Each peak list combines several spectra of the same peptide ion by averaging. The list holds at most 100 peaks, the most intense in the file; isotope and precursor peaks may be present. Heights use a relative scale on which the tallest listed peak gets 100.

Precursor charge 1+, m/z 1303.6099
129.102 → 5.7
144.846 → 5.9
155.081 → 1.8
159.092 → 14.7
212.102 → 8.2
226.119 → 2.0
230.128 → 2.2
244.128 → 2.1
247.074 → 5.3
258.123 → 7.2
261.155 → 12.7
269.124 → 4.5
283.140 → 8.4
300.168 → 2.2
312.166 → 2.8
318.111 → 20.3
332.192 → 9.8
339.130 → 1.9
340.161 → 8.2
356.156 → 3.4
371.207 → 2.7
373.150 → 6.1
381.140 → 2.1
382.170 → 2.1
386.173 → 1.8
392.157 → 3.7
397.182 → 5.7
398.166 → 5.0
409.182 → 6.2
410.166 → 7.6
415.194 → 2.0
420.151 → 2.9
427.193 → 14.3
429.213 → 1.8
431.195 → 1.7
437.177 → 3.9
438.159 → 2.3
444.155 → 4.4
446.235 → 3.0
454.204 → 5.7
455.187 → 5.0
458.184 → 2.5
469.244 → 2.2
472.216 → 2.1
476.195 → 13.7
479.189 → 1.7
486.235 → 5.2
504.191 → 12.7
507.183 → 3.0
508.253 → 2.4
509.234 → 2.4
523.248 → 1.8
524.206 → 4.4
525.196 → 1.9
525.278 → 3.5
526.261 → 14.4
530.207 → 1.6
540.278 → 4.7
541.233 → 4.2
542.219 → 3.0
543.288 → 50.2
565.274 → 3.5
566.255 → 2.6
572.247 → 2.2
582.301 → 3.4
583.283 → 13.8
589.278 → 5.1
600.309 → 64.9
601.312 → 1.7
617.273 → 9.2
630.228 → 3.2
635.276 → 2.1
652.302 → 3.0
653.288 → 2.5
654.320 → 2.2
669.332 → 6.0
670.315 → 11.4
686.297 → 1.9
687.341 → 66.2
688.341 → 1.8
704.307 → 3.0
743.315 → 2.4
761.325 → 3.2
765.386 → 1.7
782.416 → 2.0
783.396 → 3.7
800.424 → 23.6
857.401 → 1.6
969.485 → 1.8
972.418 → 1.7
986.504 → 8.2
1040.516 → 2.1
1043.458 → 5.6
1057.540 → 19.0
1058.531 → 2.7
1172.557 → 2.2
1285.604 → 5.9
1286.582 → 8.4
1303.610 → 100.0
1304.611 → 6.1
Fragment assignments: y2 +NK (261.155) | y3 +A (332.192) | y4 +N (446.235) | y5 +P (543.288) | y6 +G (600.309) | y7 +S (687.341) | y8 +L (800.424) | y9 +W (986.504) | y10 +A (1057.540) | y11 +D (1172.557) | b2 +MD (247.074) | b3 +A (318.111) | b4 +W (504.191) | b5 +L (617.273) | b6 +S (704.307) | b7 +G (761.325) | b9 +PN (972.418) | b10 +A (1043.458) | y1-H2O (129.102) | y6-NH3 (583.283) | y7-H2O (669.332) | y7-NH3 (670.315) | y8-H2O (782.416) | y8-NH3 (783.396) | y9-NH3 (969.485) | y10-NH3 (1040.516) | b6-H2O (686.297) | b7-H2O (743.315) | a4 (476.195) | a5 (589.278) | parent-H2O (1285.604) | parent-NH3 (1286.582) | parent (1303.610) | GP internal (155.081) | PN internal (212.102) | AW-CO internal (230.128) | AW internal (258.123) | GPN internal (269.124) | PNA internal (283.140) | WL internal (300.168) | GPNA internal (340.161) | SGPN internal (356.156) | AWL internal (371.207) | DAW internal (373.150) | PNAN internal (397.182) | DAWL internal (486.235) | immonium W (159.092) | y6 13C (601.312) | y7 13C (688.341) | y10 13C (1058.531) | parent 13C (1304.611)
Suggested sequence: MDAWLSGPNANK
Match probability: 99%
Modified residues: none
Share of listed intensity explained: 78%
Protein match: D-galactose/methyl-galactoside binding periplasmic protein MglB (mglB, P0AEE5)
Position in protein: 215-226
Order not shown by the fragments: N11-K12

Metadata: The specimen is from Escherichia coli. Fragmentation was done with HCD.